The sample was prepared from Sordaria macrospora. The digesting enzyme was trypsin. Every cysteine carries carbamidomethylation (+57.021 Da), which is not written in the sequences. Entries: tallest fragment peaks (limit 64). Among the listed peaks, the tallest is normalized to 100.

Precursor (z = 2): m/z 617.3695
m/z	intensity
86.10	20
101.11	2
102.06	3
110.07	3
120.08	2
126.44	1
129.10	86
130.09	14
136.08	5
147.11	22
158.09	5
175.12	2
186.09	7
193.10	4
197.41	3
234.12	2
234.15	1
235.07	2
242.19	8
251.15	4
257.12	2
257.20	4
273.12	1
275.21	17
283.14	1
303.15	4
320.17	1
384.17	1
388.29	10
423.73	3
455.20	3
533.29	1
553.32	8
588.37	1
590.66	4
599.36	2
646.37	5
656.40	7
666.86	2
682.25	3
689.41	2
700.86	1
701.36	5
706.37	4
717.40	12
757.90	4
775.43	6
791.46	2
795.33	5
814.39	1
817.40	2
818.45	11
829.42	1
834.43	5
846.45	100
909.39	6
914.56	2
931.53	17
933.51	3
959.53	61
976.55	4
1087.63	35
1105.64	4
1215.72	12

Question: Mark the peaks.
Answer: imm L/I 86.10, imm K 101.11, imm E 102.06, y(1)-H2O 129.10, y(1)-NH3 130.09, imm Y 136.08, y(1) 147.11, int IK 242.19, y(2)-H2O 257.20, y(2) 275.21, b(2)-NH3 303.15, b(2) 320.17, y(3) 388.29, b(7)^2 423.73, b(4) 533.29, y(5) 588.37, b(5) 646.37, a(6) 689.41, b(6) 717.40, a(7) 818.45, b(7)-NH3 829.42, b(7) 846.45, y(8) 914.56, a(8) 931.53, b(8) 959.53, b(9) 1087.63

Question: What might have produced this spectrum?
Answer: YRVNLAEIKK
Confidence in the match: firm
Other possibilities: n/a
Likely interfering peptide: AGGHDEDLM[+15.9949]PEDNSGYK, 3+, precursor 617.59. Ions: b(3) 186.09, b(7) 682.25, b(8) 795.33, y(8) 909.39